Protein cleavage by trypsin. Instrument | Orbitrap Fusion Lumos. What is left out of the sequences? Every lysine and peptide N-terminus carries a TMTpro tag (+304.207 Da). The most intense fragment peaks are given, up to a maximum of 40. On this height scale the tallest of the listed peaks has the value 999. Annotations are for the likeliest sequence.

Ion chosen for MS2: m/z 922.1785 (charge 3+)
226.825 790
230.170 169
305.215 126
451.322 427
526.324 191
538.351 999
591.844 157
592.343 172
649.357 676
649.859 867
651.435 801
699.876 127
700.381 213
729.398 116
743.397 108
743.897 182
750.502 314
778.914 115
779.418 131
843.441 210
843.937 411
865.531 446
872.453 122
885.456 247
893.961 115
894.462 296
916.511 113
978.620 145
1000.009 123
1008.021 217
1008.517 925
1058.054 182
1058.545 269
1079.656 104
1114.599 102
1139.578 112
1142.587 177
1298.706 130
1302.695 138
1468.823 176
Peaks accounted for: y1 (451.322), y2 (538.351), y3 (651.435), y4 (750.502), y5 (865.531), y6 (978.620), y7 (1079.656), b4²⁺ (526.324), b5²⁺ (591.844), b6²⁺ (649.357), b7²⁺ (699.876), b8²⁺ (743.397), b9²⁺ (778.914), b10²⁺ (843.441), b11²⁺ (893.961), b13²⁺ (1008.021), b11-NH3²⁺ (885.456), p-NH3³⁺ (916.511), tag ion (305.215), b5²⁺ 13C (592.343), b6²⁺ 13C (649.859), b7²⁺ 13C (700.381), b8²⁺ 13C (743.897), b9²⁺ 13C (779.418), b10²⁺ 13C (843.937)
Matches: {"EKGQMN[+0.9840]TSAETIDVLSK": "very strong"}
PTMs: deamidation on N6 | Molecular formula: C100[13C]21H205N23[15N]6O40S | Mass error: -0.3 ppm | Explained intensity: 67% | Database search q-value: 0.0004 | From protein: Transcription factor CBF/NF-Y/archaeal histone domain-containing protein (Bd0055, Q6MRM1) | Position in protein: 17-33 | Protein's organism: Bdellovibrio bacteriovorus | Precursor neutral mass: 2763.514 Da | Residues whose order the peaks leave open: E1-Q4